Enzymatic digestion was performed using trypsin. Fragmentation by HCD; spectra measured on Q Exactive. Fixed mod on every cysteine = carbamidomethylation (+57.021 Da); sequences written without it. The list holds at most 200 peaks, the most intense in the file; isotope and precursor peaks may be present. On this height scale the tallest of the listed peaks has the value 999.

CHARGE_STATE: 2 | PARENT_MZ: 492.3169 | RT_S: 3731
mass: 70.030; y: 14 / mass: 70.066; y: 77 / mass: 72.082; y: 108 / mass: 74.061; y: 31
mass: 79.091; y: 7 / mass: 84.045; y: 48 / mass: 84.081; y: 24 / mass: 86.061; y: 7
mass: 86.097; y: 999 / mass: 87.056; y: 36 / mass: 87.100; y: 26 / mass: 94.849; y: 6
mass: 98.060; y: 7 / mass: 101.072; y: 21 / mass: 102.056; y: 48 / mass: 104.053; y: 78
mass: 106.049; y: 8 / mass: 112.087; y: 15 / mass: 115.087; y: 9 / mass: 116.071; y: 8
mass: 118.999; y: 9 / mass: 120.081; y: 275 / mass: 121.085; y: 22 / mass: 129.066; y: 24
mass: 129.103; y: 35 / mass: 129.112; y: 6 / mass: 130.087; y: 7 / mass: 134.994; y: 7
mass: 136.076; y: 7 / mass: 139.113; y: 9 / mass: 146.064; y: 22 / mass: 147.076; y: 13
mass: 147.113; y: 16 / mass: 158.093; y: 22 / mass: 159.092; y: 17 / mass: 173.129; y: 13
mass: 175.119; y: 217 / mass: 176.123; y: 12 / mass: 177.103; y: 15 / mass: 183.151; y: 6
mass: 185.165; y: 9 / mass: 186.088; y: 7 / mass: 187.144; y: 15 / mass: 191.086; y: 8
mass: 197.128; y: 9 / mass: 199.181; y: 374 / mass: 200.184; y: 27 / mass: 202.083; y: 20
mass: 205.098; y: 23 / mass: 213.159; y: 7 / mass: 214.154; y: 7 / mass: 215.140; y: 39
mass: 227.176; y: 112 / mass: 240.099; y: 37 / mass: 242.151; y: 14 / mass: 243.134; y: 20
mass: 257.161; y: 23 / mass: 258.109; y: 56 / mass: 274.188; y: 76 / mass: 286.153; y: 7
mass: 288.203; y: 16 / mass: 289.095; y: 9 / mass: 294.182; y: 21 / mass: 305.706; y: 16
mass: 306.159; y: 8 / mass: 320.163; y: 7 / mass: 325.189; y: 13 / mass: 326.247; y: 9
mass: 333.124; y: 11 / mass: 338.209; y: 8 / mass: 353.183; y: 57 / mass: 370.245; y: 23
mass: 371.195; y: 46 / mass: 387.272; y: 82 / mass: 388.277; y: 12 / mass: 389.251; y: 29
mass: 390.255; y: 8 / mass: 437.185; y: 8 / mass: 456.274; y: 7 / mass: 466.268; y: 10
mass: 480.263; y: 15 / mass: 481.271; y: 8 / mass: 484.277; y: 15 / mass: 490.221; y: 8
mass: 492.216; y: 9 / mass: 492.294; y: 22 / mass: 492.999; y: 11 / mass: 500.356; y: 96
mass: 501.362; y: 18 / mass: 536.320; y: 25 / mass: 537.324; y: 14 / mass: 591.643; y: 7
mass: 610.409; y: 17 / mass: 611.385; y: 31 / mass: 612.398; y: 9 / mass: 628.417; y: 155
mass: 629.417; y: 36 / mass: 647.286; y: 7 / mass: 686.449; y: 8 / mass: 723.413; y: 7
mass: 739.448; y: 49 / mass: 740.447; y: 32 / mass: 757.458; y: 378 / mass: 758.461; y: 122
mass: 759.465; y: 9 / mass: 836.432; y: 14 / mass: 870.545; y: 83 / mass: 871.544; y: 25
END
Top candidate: LLEQLLVR - 99%
Modified residues: none | Molecular formula: C45H82N12O12 | Precursor mass error: +1.8 ppm | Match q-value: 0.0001
Matched peaks:
- 86.097: imm. L/I
- 757.458: y6
- 199.181: a2
- 175.119: y1
- 628.417: y5
- 758.461: y6 13C
- 227.176: b2
- 72.082: imm. V
- 500.356: y4
- 870.545: y7
- 387.272: y3
- 274.188: y2
- 353.183: internal LEQ-H2O
- 258.109: internal EQ
- 739.448: y6-H2O
- 84.045: imm. E-H2O
- 102.056: imm. E
- 371.195: internal LEQ
- 215.140: internal LE-CO
- 240.099: internal EQ-H2O
- 629.417: y5 13C
- 740.447: y6-H2O 13C
- 611.385: y5-NH3
- 200.184: a2 13C
- 87.100: imm. L/I 13C
- 871.544: y7 13C
- 257.161: y2-NH3
- 370.245: y3-NH3
- 158.093: y1-NH3
- 101.072: imm. Q
- 243.134: internal LE
- 501.362: y4 13C
- 484.277: b4
- 112.087: imm. R-NH3
- 242.151: internal QL
- 176.123: y1 13C
- 388.277: y3 13C
- 466.268: b4-H2O
- 759.465: y6 13C2
- 185.165: internal LV-CO
- 326.247: internal LLV
- 338.209: b3-H2O
- 213.159: internal LV
- 214.154: internal QL-CO
- 129.112: imm. R